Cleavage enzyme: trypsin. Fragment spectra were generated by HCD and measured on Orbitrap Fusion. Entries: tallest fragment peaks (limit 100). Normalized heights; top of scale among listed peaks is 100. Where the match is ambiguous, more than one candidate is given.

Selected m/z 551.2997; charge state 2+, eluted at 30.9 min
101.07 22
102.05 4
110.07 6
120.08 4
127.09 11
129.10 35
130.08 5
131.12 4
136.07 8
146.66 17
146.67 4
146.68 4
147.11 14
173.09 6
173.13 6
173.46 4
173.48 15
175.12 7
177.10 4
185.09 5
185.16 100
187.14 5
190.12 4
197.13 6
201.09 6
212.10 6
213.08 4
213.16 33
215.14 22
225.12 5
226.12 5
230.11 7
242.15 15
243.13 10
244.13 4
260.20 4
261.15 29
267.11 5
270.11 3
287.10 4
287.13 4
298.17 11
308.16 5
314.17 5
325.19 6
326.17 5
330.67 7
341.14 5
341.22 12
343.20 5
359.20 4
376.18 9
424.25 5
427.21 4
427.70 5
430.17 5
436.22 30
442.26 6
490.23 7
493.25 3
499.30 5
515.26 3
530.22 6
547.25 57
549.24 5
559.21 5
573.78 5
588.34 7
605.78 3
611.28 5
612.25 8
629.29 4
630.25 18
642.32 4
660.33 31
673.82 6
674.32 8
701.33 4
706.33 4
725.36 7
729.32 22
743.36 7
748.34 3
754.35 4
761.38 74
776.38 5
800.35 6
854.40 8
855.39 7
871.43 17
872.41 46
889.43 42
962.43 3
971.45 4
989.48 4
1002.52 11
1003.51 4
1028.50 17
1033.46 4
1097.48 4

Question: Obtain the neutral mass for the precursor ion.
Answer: The neutral mass is 1100.585 Da, from (m/z − 1.00728) × 2.

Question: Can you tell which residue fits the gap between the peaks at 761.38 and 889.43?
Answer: Gap 128.05: glutamine (Q), residue mass 128.06.

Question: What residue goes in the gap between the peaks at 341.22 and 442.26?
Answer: Here the gap is 101.04, a match for threonine (T) with its residue mass of 101.05.

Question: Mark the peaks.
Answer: y(1) +K 147.11; y(2) +N 261.15; y(3) +D 376.18; y(4) +N 490.23; y(5) +G 547.25; y(6) +L 660.33; y(6)++ 330.67; y(7) +T 761.38; y(8) +Q 889.43; y(9) +L 1002.52; b(2) +VL 213.16; b(3) +Q 341.22; b(4) +T 442.26; y(1)-H2O 129.10; y(1)-NH3 130.08; y(2)-NH3 244.13; y(5)-NH3 530.22; y(7)-H2O 743.36; y(8)-H2O 871.43; y(8)-NH3 872.41; y(8)-H2O++ 436.22; b(4)-H2O 424.25; a(2) 185.16; int TL-CO 187.14; int TL-H2O 197.13; int QT-H2O 212.10; int TL 215.14; int QT 230.11; int LQ 242.15; int GND 287.10; int LQT-H2O 325.19; int LQT 343.20; imm. Q 101.07

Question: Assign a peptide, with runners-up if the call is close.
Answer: VLQTLGNDNK [99%]

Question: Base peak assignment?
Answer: m/z 185.16 represents a(2), namely the first 2 residues (VL), charge 1+, minus CO.

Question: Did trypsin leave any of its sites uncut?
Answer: Missed cleavages: none.

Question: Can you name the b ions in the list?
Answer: b2, b3 and b4.

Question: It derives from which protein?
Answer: Unconventional myosin-Ic (H4Q32_002797, A0ABQ8MP12), residues 908 to 917; the same sequence is also encoded elsewhere (other genes: 1).